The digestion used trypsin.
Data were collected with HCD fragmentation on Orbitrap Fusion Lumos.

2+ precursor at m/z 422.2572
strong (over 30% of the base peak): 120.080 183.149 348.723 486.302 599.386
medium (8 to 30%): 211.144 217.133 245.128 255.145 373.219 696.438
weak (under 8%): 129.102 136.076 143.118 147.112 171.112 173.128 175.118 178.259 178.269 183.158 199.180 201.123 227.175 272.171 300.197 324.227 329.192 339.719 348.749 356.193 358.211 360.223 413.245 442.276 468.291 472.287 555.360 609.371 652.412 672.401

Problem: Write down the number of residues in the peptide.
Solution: A total of 7 residues.

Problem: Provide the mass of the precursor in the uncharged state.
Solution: 842.500 Da = 2 × (m/z − 1.00728).

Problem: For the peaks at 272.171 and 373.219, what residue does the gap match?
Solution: Gap 101.048: threonine (T), residue mass 101.048.

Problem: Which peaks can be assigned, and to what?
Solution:
120.080  F immonium
175.118  y1
183.149  internal-PI-CO
199.180  internal-II-CO
211.144  internal-PI
217.133  a2
227.175  internal-II
245.128  b2
255.145  y2-NH3
272.171  y2
300.197  y5(2+)
324.227  internal-PII
339.719  y6-H2O(2+)
348.723  y6(2+)
356.193  y3-NH3
358.211  b3
373.219  y3
468.291  y4-H2O
486.302  y4
599.386  y5
696.438  y6

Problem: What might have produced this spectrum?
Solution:
1) FPIITPR (secure, 99%)